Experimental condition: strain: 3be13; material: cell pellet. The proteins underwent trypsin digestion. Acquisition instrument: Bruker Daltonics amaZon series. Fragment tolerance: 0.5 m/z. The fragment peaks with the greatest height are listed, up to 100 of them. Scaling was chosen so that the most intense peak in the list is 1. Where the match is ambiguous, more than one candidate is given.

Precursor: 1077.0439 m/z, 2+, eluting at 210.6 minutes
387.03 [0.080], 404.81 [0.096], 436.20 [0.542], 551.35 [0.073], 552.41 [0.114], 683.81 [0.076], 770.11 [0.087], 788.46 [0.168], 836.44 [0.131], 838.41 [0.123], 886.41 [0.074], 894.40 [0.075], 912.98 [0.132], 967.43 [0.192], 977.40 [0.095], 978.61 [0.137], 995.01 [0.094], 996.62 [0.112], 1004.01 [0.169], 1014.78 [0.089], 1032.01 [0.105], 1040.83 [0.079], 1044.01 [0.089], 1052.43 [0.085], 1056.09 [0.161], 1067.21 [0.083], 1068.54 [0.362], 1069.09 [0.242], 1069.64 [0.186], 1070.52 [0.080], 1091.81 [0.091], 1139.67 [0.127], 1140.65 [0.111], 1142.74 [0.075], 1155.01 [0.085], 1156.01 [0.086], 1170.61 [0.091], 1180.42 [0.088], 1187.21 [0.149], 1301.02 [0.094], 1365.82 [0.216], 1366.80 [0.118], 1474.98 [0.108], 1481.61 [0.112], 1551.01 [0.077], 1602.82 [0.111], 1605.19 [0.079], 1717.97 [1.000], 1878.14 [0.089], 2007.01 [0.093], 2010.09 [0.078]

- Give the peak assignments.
  436.20  y3+ +C[Carbamidomethyl]EK
551.35  y4+ +D
836.44  y6+ +RE
967.43  y7+ +M
1139.67  y9+ +AT
1365.82  y11+ +LL
683.81  y11++
788.46  b7+
1602.82  b14+
1717.97  b15+ +D
2007.01  b17+ +C[Carbamidomethyl]E
1004.01  b17++
996.62  b9-H2O+
1140.65  y9+ M+1
1366.80  y11+ M+1

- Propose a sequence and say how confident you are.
  1. SLEIVMDLLATMREDC[Carbamidomethyl]EK - 99%

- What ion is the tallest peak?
  The ion b15+ accounts for m/z 1717.97: the first 15 residues (SLEIVMDLLATMRED), charge 1+.

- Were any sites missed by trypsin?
  It contains 1, located after R13.